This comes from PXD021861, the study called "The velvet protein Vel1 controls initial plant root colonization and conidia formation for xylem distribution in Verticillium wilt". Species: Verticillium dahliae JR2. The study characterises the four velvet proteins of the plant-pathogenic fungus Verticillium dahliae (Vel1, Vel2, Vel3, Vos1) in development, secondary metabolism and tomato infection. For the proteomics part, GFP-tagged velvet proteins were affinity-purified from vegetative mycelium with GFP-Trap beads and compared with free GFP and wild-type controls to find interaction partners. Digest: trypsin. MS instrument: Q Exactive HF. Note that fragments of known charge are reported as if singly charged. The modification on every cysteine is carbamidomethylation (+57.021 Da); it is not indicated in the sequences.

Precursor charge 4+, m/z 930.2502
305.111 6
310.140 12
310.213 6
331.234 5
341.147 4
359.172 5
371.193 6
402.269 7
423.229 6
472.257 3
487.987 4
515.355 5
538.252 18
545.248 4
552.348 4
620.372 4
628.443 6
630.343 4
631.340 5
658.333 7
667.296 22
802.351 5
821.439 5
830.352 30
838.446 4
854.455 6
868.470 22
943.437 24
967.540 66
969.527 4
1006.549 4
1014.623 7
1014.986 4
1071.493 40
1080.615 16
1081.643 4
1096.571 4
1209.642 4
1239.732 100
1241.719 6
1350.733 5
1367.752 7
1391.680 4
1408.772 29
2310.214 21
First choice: IPNFWPLVLEQAPPDIDEYIQPQDSALLLAALK, high
Precursor mass error: +0.3 ppm | Matched intensity: 67% | Backbone bonds with an ion: 12 of 32 | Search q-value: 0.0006 | Organism: Verticillium dahliae | Stretches of unproven order: I1-F4, P6-L7, E10-A12, P13-Q21, P22-Q23, D24-L27, A31-K33
Peak annotations:
1239.732	y(12)
967.540	b(8)
1408.772	b(12)
667.296	int(PPDIDE)
868.470	b(7)
2310.214	y(21)
538.252	int(PPDID)
1080.615	b(9)
310.140	int(PPD)
1014.623	y(10)
658.333	b(5)
402.269	y(4)
310.213	int(PLV)
371.193	int(LEQ)
628.443	y(6)
515.355	y(5)
359.172	int(PNF)
331.234	y(3)
630.343	a(5)
341.147	int(PQD)
620.372	y(12)^2
545.248	int(PNFW)
472.257	b(4)